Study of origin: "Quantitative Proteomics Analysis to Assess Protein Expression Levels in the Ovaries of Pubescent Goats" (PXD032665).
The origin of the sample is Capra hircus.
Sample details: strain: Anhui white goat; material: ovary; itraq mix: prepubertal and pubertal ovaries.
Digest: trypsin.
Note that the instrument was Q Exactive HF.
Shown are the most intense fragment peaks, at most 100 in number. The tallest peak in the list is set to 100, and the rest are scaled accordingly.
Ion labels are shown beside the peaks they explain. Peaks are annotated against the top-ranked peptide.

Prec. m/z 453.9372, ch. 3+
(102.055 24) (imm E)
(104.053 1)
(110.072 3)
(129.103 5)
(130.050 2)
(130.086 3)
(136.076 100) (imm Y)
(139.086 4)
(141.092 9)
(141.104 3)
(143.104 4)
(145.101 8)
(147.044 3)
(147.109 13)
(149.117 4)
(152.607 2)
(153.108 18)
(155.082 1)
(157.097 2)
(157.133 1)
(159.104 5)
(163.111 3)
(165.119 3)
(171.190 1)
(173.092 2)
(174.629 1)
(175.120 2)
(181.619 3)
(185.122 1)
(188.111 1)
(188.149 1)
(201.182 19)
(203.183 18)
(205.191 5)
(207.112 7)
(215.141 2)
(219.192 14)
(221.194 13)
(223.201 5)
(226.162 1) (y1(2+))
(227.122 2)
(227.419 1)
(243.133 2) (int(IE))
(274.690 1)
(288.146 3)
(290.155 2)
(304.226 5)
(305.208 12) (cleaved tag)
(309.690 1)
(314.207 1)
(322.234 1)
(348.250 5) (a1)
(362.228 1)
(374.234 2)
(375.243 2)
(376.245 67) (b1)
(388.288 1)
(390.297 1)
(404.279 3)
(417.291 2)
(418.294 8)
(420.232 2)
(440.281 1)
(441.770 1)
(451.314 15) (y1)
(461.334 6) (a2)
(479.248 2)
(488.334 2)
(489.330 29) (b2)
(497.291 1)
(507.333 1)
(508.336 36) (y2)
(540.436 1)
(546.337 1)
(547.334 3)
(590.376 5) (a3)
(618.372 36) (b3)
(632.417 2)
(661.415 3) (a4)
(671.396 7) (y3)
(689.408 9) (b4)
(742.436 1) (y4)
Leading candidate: (itraq8)-AIEAYGK(itraq8)
Probability: 0.98
Precursor error: -8.9 ppm | Explained intensity: 59% | Residues whose order the peaks leave open: none